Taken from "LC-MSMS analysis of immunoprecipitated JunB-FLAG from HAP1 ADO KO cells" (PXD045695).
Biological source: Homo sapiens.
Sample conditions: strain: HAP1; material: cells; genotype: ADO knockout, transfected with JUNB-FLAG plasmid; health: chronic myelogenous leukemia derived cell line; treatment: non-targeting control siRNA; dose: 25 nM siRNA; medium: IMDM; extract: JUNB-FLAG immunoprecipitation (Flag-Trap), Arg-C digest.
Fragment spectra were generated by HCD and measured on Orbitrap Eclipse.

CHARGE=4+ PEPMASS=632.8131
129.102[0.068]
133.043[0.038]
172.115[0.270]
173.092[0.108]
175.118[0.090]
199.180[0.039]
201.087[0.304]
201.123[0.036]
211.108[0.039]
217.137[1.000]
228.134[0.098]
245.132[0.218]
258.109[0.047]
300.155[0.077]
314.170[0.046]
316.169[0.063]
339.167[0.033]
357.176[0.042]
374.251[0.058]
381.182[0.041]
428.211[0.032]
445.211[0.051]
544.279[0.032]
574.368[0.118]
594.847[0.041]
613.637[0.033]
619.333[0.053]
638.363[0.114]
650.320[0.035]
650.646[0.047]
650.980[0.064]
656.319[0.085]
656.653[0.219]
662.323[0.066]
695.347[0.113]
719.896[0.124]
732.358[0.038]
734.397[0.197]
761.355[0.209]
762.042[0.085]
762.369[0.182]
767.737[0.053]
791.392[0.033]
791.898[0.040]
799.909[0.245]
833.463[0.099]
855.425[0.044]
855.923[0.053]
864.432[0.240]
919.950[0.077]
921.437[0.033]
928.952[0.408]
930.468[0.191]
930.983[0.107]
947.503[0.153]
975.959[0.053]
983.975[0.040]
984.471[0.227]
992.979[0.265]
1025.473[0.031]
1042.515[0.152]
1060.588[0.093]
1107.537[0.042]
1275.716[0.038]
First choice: MIAEVQEEC(+57.02)YSKLNVC(+57.02)SIAKR
Confidence: near certain
Intensity explained: 76%
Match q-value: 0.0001
Protein match: Stanniocalcin-1 (STC1, P52823)
Taxon: Homo sapiens
Observed mass: 2527.223 Da
Stretches of unproven order: M1-I2, S17-I18, A19-K20
Fragment assignments:
- 175.12: y1
- 374.25: y3
- 574.37: y5
- 734.40: y6
- 833.46: y7
- 947.50: y8
- 1060.59: y9
- 594.85: y10++
- 1275.72: y11
- 638.36: y11++
- 719.90: y12++
- 799.91: y13++
- 864.43: y14++
- 928.95: y15++
- 992.98: y16++
- 662.32: y16+++
- 1042.52: y17++
- 695.35: y17+++
- 762.04: y19+++
- 245.13: b2
- 316.17: b3
- 445.21: b4
- 544.28: b5
- 791.39: y13-NH3++
- 855.43: y14-H2O++
- 855.92: y14-NH3++
- 919.95: y15-H2O++
- 983.98: y16-H2O++
- 984.47: y16-NH3++
- 217.14: a2
- 173.09: int(AE-CO)
- 201.09: int(AE)
- 201.12: int(SI)
- 228.13: int(VQ)
- 258.11: int(QE)
- 300.16: int(AEV)
- 314.17: int(IAE)
- 339.17: int(EVQ-H2O)
- 357.18: int(EVQ)
- 428.21: int(AEVQ)
- 133.04: Imm-C(cam)
- 762.37: y19+++ isotope
- 791.90: y13-NH3++ isotope